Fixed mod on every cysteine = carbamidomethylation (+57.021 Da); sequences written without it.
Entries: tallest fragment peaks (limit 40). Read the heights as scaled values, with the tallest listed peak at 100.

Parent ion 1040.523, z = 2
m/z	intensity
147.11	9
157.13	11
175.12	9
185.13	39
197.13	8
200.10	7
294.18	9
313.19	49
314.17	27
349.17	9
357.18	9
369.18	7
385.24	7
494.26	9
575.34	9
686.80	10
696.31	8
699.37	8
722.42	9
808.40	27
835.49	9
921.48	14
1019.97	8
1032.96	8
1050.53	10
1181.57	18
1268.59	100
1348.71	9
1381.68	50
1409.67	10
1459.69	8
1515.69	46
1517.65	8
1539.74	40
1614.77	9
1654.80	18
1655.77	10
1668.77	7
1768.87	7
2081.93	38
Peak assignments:
147.11: y1
294.18: y2
494.26: y4
808.40: y6
921.48: y7
1050.53: y8
1181.57: y9
1268.59: y10
1381.68: y11
1539.74: y13
185.13: b2
313.19: b3
699.37: b7
1768.87: b16-H2O
157.13: a2
200.10: internal-AQ
357.18: internal-QLD
Candidate sequences:
* LAQLDSAISMELWQEAFK, probability 99%
Formula: C94H146N22O29S | Calculated mass: 2079.0347 Da | Intensity explained: 59% | Bonds covered: 12 of 17 | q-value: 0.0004 | Protein's organism: Nematostella vectensis | Observed mass: 2079.031 Da

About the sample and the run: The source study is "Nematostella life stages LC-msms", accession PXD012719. Derived from Nematostella vectensis. The protease used was trypsin. Spectra were acquired on Q Exactive. Processing: isotope clusters collapsed and converted to charge 1; other peaks left as measured.